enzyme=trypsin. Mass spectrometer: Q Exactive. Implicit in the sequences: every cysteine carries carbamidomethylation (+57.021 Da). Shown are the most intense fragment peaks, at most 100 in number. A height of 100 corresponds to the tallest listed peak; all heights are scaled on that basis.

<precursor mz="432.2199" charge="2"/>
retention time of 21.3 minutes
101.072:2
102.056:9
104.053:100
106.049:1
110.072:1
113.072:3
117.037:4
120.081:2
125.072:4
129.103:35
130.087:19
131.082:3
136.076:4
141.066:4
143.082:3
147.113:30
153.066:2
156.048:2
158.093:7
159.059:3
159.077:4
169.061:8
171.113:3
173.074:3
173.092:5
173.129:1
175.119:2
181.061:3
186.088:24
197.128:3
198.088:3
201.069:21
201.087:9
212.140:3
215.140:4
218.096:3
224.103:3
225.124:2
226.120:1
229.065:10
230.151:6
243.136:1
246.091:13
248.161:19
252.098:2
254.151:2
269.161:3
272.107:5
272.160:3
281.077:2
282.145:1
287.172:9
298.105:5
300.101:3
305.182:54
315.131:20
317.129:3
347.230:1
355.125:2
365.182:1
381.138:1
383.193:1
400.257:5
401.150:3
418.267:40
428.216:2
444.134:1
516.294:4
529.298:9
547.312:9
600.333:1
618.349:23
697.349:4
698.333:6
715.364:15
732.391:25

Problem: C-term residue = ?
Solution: Lysine, written K.

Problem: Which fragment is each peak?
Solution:
102.056 immonium E
104.053 immonium M
129.103 y(1)-H2O
130.087 y(1)-NH3
131.082 internal GT-CO
141.066 internal GT-H2O
147.113 y(1)
158.093 internal NA-CO
159.077 internal GT
171.113 internal IG
173.092 internal AE-CO
186.088 internal NA
201.087 internal AE
215.140 internal EI-CO
218.096 a(2)
225.124 internal EI-H2O
229.065 b(2)-NH3
230.151 y(2)-H2O
243.136 internal EI
246.091 b(2)
248.161 y(2)
254.151 internal IGT-H2O
272.160 internal IGT
287.172 y(3)-H2O
300.101 b(3)-NH3
305.182 y(3)
315.131 internal NAE
317.129 b(3)
400.257 y(4)-H2O
418.267 y(4)
428.216 internal NAEI
529.298 y(5)-H2O
547.312 y(5)
600.333 y(6)-H2O
618.349 y(6)
715.364 y(7)-NH3
732.391 y(7)

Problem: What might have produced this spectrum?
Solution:
1) MNAEIGTK (near certain)

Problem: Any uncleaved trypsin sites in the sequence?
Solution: No.

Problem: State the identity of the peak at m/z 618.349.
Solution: The peak at m/z 618.349 is assigned to y(6), which represents the last 6 residues (AEIGTK), charge 1+.